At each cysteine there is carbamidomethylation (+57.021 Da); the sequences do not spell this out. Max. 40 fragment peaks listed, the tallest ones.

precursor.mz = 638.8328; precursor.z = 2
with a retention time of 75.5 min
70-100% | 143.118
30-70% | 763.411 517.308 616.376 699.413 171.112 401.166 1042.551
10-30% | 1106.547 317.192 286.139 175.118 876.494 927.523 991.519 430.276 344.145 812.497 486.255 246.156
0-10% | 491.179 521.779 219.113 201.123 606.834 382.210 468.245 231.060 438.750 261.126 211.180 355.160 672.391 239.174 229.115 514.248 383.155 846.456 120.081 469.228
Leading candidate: GIDDIM[Oxidation]VSLAAR - firm
Error: +1.4 ppm | Matched intensity: 92% | Cleavages seen: 10 of 11 | From protein: Ferredoxin--NADP reductase, chloroplastic (AXG93_3612s1120, A0A176WBD1) | Observed mass: 1275.651 Da
Matched peaks:
- 143.118: a2+
- 171.112: b2+
- 175.118: y1+
- 201.123: int(SL)
- 231.060: int(DD)
- 246.156: y2+
- 261.126: int(IM[Oxidation])
- 286.139: b3+
- 317.192: y3+
- 344.145: int(IDD)
- 382.210: y7++
- 383.155: b4-H2O+
- 401.166: b4+
- 430.276: y4+
- 438.750: y8++
- 486.255: a5+
- 491.179: int(DDIM[Oxidation])
- 514.248: b5+
- 517.308: y5+
- 606.834: precursor-CH4SO++
- 616.376: y6+
- 699.413: y7-CH4SO+
- 763.411: y7+
- 812.497: y8-CH4SO+
- 876.494: y8+
- 927.523: y9-CH4SO+
- 991.519: y9+
- 1042.551: y10-CH4SO+
- 1106.547: y10+

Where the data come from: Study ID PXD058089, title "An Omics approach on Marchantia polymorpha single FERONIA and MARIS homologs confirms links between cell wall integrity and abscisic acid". The sample was taken from Marchantia polymorpha. Recorded for this sample: run type: fraction series; material: thallus with rhizoids; pooled conditions: Tak-1, Tak-2, Mpfer-1, Mpmri-1; extract: strong cation exchange fractionation; fraction: SCX fraction 5. Digestion was done with trypsin. The mass spectrometer used was Q Exactive Plus, with HCD as the fragmentation method.